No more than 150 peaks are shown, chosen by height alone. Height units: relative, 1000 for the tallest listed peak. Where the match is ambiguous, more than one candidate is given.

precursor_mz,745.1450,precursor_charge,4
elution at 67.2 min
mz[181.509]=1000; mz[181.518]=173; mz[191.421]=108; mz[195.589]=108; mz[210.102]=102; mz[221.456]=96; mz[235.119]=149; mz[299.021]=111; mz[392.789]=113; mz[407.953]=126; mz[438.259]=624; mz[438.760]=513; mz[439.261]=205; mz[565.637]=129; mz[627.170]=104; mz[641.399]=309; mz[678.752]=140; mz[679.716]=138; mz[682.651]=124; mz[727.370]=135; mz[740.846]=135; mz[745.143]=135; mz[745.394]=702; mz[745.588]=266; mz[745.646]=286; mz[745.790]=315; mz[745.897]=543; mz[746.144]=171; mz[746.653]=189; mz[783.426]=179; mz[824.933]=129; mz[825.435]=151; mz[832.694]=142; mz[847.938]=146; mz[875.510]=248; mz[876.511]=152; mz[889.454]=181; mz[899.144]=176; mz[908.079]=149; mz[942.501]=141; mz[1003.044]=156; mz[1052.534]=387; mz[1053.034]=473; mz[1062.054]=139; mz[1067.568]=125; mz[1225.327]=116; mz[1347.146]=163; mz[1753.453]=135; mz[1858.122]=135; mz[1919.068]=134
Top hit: VGQEAFLTQLLEIGFFHGDPHPGNLLK (possible, 60%)
Measured neutral mass: 2976.551 Da
Identified fragments: y8++ (438.259), y8++ isotope (438.760), y8++ 2nd isotope (439.261), y6+ (641.399), prec++++ (745.143), y15++ (824.933), y15++ isotope (825.435), y8+ (875.510), y8+ isotope (876.511), y16++ (889.454)

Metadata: Organism(s): Chlamydomonas reinhardtii. Conditions of this sample: strain: CC-4422 (dhc1b-3, mt+); genotype: dhc1b-3 temperature-sensitive dynein-2 heavy chain mutant; material: cilia; treatment: 34 °C for 10 hours, in situ DSSO cross-linking; medium: Tris-acetate-phosphate (TAP); extract: DSSO cross-linked peptides, size exclusion chromatography fraction; fraction: SEC A4. Proteins were subjected to digestion with trypsin. Instrument for these spectra: Orbitrap Eclipse.